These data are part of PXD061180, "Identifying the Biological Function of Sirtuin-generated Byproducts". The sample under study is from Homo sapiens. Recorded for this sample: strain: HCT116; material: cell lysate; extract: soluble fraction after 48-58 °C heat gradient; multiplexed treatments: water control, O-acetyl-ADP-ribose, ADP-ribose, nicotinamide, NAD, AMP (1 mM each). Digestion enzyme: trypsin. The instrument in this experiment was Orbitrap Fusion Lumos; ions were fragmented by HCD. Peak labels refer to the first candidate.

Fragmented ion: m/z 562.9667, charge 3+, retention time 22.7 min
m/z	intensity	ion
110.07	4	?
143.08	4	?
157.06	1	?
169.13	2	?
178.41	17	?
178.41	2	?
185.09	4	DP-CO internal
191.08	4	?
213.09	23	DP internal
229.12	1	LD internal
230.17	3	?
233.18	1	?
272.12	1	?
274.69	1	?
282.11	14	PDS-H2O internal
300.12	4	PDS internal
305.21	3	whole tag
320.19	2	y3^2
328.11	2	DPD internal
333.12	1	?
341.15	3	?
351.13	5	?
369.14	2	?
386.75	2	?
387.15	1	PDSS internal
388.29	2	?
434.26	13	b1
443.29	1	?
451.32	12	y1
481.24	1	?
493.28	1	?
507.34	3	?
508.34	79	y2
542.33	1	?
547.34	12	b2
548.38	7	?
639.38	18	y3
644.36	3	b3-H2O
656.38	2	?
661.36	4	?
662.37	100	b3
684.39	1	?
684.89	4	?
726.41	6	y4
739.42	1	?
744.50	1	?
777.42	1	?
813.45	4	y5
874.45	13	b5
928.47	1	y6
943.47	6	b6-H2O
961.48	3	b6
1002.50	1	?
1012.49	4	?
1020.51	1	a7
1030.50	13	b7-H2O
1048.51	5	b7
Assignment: [TMTpro]-ELDPDSSMGK[TMTpro] (prob. 0.99)
PTMs: a TMTpro tag on the N-terminus and a TMTpro tag on K10; Chemical formula: C59[13C]14H121N13[15N]4O25S; Calculated mass: 1685.8791 Da; Mass error: -0.5 ppm; Share of listed intensity explained: 79%; Cleavages seen: 9 of 9; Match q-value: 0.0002; Neutral mass: 1685.878 Da